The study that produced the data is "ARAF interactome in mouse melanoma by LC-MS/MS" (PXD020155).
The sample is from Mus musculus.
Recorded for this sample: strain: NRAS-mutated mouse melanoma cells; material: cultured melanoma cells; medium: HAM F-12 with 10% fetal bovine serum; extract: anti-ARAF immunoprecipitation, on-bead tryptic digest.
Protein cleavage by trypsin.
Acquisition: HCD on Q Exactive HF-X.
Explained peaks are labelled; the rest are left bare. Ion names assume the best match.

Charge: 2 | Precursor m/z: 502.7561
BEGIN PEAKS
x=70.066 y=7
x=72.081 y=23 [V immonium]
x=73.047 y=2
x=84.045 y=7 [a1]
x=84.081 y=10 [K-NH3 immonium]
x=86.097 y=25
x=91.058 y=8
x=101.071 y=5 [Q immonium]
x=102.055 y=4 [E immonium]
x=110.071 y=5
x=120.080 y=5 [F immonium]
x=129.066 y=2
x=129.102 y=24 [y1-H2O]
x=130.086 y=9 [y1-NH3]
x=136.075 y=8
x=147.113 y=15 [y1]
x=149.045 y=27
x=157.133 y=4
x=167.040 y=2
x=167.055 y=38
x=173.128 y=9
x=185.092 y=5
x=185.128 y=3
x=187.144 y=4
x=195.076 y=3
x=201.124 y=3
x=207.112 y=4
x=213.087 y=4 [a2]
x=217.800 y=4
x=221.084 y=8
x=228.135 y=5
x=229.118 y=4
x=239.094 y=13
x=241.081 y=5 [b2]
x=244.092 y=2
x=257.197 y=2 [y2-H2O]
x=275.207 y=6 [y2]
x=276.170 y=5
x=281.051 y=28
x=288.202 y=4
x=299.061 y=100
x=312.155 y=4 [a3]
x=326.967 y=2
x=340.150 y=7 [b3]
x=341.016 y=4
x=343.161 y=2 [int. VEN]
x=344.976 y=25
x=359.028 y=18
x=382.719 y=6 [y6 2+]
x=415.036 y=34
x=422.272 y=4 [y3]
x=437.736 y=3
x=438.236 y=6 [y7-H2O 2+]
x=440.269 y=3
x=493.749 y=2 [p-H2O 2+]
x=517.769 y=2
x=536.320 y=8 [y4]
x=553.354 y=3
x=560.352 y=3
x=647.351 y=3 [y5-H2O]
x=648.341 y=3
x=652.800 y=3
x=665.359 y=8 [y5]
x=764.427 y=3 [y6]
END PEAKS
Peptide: (-17.03)-QEVENFKK - 99%
Modifications: cyclisation to pyroglutamate on the N-terminus; Mass error: +0.2 ppm; Bond coverage: 6 of 7; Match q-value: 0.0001; Protein: La-related protein 1 (Larp1, Q6ZQ58); Residues: 681-688; Species: Mus musculus; Observed mass: 1003.498 Da; Stretches of unproven order: Q1-E2